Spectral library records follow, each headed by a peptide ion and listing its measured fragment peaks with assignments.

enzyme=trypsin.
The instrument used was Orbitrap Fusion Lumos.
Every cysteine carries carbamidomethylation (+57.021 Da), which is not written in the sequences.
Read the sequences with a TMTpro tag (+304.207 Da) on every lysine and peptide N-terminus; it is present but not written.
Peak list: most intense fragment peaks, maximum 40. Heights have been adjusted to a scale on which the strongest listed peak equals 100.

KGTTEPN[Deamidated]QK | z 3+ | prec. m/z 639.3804
226.810 15
226.826 100
230.170 22
243.404 15
305.213 14 whole tag
355.265 9
369.261 15 b1 2+
388.286 13
396.232 10 y4 2+
433.551 9
448.297 10 b3 2+
451.320 24 y1
470.248 22
500.370 10
549.344 20
563.343 30 b5 2+
579.380 57 y2
606.848 24
607.353 64
669.382 32 b7 2+
694.405 15 y3
724.423 13
745.410 17
791.458 51 y4
878.001 17
878.491 30
880.505 33
881.495 36
1052.561 34
1056.567 11
1116.573 13
1117.563 14
1125.674 17 b5
1180.578 18
1240.786 62
1600.862 13
1602.884 11
1603.854 11
Reliability: 99%

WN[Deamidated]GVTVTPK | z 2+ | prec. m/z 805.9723
226.812 27
226.828 50
230.170 17
242.650 5
247.152 5
305.214 16 whole tag
418.298 6
450.320 5
451.320 21 y1
463.298 14 a1
477.075 6
489.018 6
491.294 40 b1
505.299 6
548.373 100 y2
606.320 72 b2
649.419 38 y3
653.295 8
657.295 8
745.419 7
748.482 11 y4
762.410 20 b4
783.954 6
796.971 7 precursor-H2O 2+
849.537 17 y5
863.457 11 b5
934.531 6 a6
944.516 7 b6-H2O
960.517 6
962.528 16 b6
1005.628 30 y7
1045.565 11 b7-H2O
1063.575 22 b7
1120.654 17 y8
1156.015 9
1432.778 8
1449.798 26
1451.783 7
1453.816 17
1455.822 21
Reliability: 99%

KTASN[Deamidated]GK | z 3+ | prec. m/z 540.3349
226.829 8
230.170 24
233.179 6
305.214 11 whole tag
369.263 7 b1 2+
388.288 6
419.785 6 b2 2+
441.270 10
451.320 9 y1
455.304 9 b3 2+
508.342 43 y2
556.334 29 b5 2+
582.396 9
623.368 9 y3
657.897 10
693.914 7
695.418 14
728.943 23
729.438 93
731.439 54
731.943 70
732.443 100
882.486 15 y6
950.524 9
954.535 6
955.536 8
956.542 12
1111.669 5 b5
1234.718 8
1279.709 8
1290.735 6
1295.744 8
1296.728 45
1298.720 22
1302.733 7
1303.754 8
1304.745 28
1306.759 21
1308.759 45
1310.756 29
Reliability: 99%